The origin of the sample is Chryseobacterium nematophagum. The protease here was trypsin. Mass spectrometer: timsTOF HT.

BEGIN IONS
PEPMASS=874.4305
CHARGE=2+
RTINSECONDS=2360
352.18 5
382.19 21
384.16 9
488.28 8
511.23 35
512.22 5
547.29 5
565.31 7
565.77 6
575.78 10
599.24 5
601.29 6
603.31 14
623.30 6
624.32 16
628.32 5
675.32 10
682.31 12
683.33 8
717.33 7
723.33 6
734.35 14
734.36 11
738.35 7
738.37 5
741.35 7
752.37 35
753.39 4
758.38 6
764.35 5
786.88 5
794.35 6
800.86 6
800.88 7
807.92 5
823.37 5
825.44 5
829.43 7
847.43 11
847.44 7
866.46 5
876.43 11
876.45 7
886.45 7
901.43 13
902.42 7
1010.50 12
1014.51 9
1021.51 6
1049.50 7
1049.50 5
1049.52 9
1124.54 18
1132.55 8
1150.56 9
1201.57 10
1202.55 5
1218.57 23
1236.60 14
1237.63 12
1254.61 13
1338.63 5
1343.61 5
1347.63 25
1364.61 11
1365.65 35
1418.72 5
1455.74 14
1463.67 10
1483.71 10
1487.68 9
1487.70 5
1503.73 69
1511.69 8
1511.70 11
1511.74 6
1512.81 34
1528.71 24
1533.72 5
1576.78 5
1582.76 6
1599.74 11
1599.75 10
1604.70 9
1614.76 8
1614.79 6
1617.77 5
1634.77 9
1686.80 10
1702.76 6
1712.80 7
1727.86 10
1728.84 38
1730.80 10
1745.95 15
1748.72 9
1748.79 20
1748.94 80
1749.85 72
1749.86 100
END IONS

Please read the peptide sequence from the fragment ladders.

The 2+ precursor at m/z 874.4305 corresponds to a neutral mass of 1746.846 Da.

y ions, from the C-terminus, starting at water plus a proton (19.018):
y? 488.28: +469.26 = a gap (residues unknown)
y? 603.31: +115.03 = D
y? 734.35: +131.04 = M
y? 847.43: +113.08 = L/I
y? 1010.50: +163.07 = Y
y? 1124.54: +114.04 = N
y? 1237.63: +113.09 = L/I
y? 1503.73: +266.10 = a gap that fits E + H (order open)
y? 1634.77: +131.04 = M
The whole peptide (MH+) lies 113.08 above the last y ion, matching L/I

b ions read from the N-terminal end; the starting point is a proton (1.007):
b? 382.19: +381.18 = a gap (residues unknown)
b? 511.23: +129.04 = E
b? 624.32: +113.09 = L/I
b? 738.35: +114.03 = N
b? 901.43: +163.08 = Y
b? 1014.51: +113.08 = L/I

From b 382.19, y 1503.73 and the neutral mass: 137.06 = H

Partial sequence: LMHELNYLMD<469.26>. Any L could be I.

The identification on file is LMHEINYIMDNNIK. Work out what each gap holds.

NNIK weighs 469.265, for the gap of 469.26.
Total: 1746.843 Da calculated, 1746.846 Da from the precursor.

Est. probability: 99%
What each peak is: {"b3": 382.19, "y4": 488.28, "b4": 511.23, "y5": 603.31, "b5": 624.32, "y11-NH3^2": 675.32, "y6-NH3": 717.33, "y6": 734.35, "b6": 738.35, "y12^2": 752.37, "y7-H2O": 829.43, "y7": 847.43, "b7": 901.43, "y8": 1010.50, "b8": 1014.51, "y9": 1124.54, "y10": 1237.63, "y12": 1503.73, "y13-NH3": 1617.77, "y13": 1634.77}